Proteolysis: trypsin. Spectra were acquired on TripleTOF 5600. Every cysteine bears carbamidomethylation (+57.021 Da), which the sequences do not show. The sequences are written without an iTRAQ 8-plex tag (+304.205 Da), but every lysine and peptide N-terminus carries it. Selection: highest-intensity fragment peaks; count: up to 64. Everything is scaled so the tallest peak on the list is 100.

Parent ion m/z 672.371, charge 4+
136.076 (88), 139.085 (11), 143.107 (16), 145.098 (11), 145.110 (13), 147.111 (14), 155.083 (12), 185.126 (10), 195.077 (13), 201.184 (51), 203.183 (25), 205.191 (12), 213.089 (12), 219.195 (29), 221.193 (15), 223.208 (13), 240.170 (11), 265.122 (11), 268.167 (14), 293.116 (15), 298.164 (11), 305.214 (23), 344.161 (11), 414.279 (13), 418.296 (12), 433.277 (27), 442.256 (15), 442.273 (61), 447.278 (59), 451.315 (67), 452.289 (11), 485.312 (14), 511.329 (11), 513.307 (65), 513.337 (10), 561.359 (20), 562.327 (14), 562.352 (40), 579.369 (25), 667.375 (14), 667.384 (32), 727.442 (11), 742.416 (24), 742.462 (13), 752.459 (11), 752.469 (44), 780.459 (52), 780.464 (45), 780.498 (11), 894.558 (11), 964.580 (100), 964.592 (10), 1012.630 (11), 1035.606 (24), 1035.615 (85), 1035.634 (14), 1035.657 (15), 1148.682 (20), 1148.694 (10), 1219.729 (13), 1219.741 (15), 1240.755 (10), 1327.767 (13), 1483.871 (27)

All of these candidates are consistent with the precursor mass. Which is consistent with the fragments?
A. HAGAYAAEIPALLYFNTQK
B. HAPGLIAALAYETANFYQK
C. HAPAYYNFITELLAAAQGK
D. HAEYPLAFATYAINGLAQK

Best fit: B

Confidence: 99%
Peak annotations: 136.076 -> imm Y; 268.167 -> PGL internal; 305.214 -> intact tag; 414.279 -> a1; 442.273 -> b1; 447.278 -> b6 2+; 451.315 -> y1; 485.312 -> a2; 513.307 -> b2; 562.352 -> y2-NH3; 579.369 -> y2; 667.384 -> b4; 752.469 -> a5; 780.464 -> b5; 964.592 -> b7; 1035.634 -> b8; 1148.694 -> b9; 1219.741 -> b10